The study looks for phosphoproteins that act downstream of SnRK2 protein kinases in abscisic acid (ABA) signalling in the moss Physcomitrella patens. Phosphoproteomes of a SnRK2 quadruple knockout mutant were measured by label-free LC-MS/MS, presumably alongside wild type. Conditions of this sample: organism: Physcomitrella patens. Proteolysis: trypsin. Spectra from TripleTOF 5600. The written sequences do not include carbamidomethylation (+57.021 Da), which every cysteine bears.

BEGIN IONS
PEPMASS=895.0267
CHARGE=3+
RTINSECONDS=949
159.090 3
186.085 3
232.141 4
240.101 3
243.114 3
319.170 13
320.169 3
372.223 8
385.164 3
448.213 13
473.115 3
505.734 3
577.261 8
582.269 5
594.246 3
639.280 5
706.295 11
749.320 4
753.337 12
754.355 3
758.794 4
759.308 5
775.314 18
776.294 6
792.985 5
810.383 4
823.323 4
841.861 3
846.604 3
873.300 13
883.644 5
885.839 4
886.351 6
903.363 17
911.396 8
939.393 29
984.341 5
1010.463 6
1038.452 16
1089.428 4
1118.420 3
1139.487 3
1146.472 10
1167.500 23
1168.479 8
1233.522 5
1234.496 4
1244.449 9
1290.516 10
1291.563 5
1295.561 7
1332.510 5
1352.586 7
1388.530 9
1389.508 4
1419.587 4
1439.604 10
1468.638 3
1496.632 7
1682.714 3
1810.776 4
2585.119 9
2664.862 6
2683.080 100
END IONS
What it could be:
#1 YRDFGNGEVEQGSGWQS[Phospho]EEESGR - 0.99
Modifications: phosphorylation on S17 | Molecular formula: C108H156N33O46P | Calculated monoisotopic mass: 2682.0620 Da | Precursor mass error: -1.4 ppm | Intensity explained: 58% | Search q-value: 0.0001 | Residues the ladder does not order: Y1-R2, D3-F4, G7-E8, G22-R23
Marked peaks: 159.090 immonium W; 186.085 int QG; 232.141 y2; 319.170 y3; 320.169 b2; 448.213 y4; 577.261 y5; 582.269 b4; 639.280 b5; 706.295 y6; 753.337 b6; 758.794 y13++; 775.314 y7-H3PO4; 823.323 y14++; 841.861 b15++; 873.300 y7; 903.363 y8-H3PO4; 911.396 a8; 939.393 b8; 984.341 y8-NH3; 1010.463 a9; 1038.452 b9; 1118.420 b19++; 1146.472 y10-H3PO4; 1167.500 b10; 1233.522 y11-H3PO4; 1244.449 y10; 1290.516 y12-H3PO4; 1295.561 b11; 1352.586 b12; 1388.530 y12; 1439.604 b13; 1468.638 a14; 1496.632 b14; 1682.714 b15; 1810.776 b16